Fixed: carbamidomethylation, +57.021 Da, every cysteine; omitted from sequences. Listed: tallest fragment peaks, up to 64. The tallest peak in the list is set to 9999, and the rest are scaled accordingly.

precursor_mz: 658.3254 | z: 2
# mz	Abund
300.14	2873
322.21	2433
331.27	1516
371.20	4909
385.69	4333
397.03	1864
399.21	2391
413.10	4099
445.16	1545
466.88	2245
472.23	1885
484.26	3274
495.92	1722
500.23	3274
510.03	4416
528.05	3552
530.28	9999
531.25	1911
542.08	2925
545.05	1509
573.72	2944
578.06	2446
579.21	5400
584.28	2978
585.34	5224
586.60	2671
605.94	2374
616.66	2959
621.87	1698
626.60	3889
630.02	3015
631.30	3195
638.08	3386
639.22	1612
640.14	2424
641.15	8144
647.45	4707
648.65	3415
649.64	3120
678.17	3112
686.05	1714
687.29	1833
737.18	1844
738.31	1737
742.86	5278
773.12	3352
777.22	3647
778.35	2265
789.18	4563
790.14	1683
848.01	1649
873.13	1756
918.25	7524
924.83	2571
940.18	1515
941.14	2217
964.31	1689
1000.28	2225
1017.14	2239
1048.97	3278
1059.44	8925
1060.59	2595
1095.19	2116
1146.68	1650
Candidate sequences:
1. GAQPNAVVQEM(ox)R - confident, 98%
Mods: oxidation on M11; Calculated monoisotopic mass: 1314.6350 Da; Precursor mass error: +0.9 ppm; Matched intensity: 24%; From protein: Eukaryotic translation initiation factor 6 (EIF6, A0A8T2RPF2); Taxon: Ceratopteris richardii; Order not fixed by the main ion series: A2-Q3, P4-A6, Q9-E10, M11-R12
Fragment matches: 322.21 y2, 530.28 y9++, 579.21 y4, 630.02 y11++, 638.08 b7, 639.22 b7 M+1, 678.17 y5, 737.18 b8, 777.22 y6, 778.35 y6 M+1, 1059.44 y9, 1060.59 y9 M+1

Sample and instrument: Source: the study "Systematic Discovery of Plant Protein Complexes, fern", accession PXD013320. In terms of species, the sample is from Ceratopteris richardii. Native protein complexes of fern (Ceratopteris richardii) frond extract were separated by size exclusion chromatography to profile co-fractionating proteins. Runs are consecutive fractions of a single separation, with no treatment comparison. Sample details: run type: fraction series; material: frond extract; extract: native extract, size exclusion chromatography. The protease here was trypsin. Recorded on Orbitrap Fusion. Fragment m/z values are accurate only to about 0.5.